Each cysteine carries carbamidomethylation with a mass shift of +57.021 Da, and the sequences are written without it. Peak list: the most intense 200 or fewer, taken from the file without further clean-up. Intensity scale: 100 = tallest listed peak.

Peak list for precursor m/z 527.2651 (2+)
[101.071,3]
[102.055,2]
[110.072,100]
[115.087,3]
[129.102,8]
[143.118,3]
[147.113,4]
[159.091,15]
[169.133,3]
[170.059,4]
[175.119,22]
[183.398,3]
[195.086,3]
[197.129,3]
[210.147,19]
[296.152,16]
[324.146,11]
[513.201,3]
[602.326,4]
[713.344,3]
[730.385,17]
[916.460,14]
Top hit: HWQLQADR
Chance of being right: 98%
Other candidates: none
Precursor mass error: +0.4 ppm
Backbone bonds with an ion: 4 of 7
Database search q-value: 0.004
Taxon: Cupriavidus necator
Neutral mass: 1052.516 Da
Residues the ladder does not order: L4-D7
Fragment assignments:
imm H: 110.07
y1: 175.12
y6: 730.39
a2: 296.15
imm W: 159.09
y7: 916.46
b2: 324.15
y5: 602.33
imm Q: 101.07

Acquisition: The sample comes from Cupriavidus necator H16. The sample: strain: Re2058/pCB113 (derived from H16); material: promoter pull-down eluate from crude protein extract; medium: mineral salts medium with canola oil and urea; treatment: promoter DNA pull-down. The proteins were cleaved with trypsin. Which instrument? Q Exactive HF. Fragment m/z values are singly charged equivalents where a charge could be assigned, and as recorded otherwise.